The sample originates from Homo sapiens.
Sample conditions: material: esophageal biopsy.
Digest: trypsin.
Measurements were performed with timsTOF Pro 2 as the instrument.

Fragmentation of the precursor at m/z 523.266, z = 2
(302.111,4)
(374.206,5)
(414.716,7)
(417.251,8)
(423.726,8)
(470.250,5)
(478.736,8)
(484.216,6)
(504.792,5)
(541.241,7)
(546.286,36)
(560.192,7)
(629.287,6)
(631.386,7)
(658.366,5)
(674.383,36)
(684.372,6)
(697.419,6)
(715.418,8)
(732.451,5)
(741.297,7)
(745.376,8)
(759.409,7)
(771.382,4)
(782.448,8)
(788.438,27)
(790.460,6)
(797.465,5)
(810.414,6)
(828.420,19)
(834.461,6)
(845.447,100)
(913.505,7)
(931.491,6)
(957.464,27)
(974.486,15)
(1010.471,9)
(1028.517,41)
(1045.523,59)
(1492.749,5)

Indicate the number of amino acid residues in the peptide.
A total of 9 residues.

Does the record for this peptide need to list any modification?
Modifications to report: none.

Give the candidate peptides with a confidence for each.
1. AEGNKEELR | 0.99

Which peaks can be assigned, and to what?
414.716 y7-NH3²⁺; 417.251 y3; 478.736 y8-H2O²⁺; 546.286 y4; 629.287 b6; 674.383 y5; 741.297 b7-NH3; 788.438 y6; 828.420 y7-NH3; 845.447 y7; 957.464 y8-NH3; 974.486 y8; 1045.523 parent

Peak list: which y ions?
y3, y4, y5, y6, y7 and y8.